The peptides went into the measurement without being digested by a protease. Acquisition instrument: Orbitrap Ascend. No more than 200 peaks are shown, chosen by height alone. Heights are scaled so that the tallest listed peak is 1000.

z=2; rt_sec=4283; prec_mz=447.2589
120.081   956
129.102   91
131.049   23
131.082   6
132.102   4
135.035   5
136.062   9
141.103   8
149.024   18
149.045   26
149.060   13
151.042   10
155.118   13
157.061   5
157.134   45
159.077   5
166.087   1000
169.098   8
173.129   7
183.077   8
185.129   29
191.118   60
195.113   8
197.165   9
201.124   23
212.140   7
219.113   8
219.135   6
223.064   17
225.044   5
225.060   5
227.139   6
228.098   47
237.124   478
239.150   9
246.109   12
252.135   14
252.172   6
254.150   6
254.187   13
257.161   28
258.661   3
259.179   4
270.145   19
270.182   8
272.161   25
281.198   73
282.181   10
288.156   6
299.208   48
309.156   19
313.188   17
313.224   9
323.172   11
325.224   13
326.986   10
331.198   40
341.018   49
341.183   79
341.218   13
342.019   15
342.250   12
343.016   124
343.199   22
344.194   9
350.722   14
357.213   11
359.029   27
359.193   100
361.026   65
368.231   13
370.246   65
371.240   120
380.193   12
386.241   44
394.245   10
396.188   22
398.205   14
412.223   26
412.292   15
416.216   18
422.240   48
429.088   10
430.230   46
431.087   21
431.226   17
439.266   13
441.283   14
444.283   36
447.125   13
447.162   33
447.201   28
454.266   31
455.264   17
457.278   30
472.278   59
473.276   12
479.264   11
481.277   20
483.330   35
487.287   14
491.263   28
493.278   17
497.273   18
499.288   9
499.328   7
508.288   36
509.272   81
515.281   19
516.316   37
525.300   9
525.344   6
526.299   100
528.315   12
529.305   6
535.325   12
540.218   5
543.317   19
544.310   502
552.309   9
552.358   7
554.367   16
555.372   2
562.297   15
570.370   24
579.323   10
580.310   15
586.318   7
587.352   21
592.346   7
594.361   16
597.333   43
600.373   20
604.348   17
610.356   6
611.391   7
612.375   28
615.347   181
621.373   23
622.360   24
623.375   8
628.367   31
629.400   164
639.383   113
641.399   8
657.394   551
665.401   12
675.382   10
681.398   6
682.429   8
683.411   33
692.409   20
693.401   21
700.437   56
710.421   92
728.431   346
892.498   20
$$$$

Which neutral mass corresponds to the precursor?
The value is 892.503 Da, the product of (m/z − 1.00728) and 2.

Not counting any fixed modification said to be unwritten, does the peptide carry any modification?
No, there is none to report.

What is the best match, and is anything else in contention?
GKLASSIAF
Reliability: good, 90%
Close rivals: nothing close

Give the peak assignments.
F immonium (120.08), internal AS-CO (131.08), internal LA-CO (157.13), internal AS (159.08), y(1) (166.09), b(2)-NH3 (169.10), internal LA (185.13), y(2)-H2O (219.11), internal ASS-H2O (228.10), y(2) (237.12), internal ASS (246.11), internal LAS-H2O (254.15), internal SSI-H2O (270.15), internal LAS (272.16), b(3)-H2O (281.20), b(3)-NH3 (282.18), internal SSI (288.16), b(3) (299.21), internal KLA (313.22), a(4) (342.25), b(4) (370.25), b(5)-H2O (439.27), b(5) (457.28), a(6) (516.32), b(6)-H2O (526.30), b(6) (544.31), a(7) (629.40), b(7)-H2O (639.38), b(7) (657.39), a(8) (700.44), b(8)-H2O (710.42), b(8) (728.43)
Probable co-eluting peptide: ISGTLGKAF (2+, m/z 447.26): b(2) (201.12), b(4) (359.19), y(4) (422.24), b(5) (472.28), y(5) (535.33)